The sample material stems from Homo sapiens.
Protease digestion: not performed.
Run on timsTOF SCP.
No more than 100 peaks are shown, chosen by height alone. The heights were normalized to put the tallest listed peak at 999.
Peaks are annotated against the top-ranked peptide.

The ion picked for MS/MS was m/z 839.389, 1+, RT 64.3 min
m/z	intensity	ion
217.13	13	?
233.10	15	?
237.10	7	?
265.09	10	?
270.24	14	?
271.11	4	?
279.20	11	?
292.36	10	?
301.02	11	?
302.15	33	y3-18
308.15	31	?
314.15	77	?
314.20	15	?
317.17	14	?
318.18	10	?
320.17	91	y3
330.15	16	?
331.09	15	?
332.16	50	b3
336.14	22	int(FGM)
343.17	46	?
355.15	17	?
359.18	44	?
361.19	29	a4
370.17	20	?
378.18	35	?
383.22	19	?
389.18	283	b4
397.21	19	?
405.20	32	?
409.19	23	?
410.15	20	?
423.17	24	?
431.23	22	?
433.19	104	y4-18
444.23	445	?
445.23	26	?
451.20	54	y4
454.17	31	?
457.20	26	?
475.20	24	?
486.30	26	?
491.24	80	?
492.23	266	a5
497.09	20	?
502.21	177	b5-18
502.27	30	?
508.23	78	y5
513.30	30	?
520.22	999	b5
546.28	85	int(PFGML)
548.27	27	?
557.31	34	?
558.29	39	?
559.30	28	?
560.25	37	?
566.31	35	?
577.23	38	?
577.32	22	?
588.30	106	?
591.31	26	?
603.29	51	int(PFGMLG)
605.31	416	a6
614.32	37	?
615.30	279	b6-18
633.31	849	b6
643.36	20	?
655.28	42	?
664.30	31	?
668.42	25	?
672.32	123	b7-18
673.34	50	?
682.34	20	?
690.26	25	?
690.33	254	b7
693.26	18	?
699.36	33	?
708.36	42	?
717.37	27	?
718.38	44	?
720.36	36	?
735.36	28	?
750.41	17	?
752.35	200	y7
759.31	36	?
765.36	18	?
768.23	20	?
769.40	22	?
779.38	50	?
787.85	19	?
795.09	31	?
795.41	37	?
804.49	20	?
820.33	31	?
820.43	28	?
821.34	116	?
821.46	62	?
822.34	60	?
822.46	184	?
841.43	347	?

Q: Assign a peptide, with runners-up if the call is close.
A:
  SPFGMLGM (confidence 99%)

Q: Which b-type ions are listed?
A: b3, b4, b5, b6 and b7.

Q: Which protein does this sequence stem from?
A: Myeloid leukemia factor 2 (MLF2, Q15773), residues 65 to 72.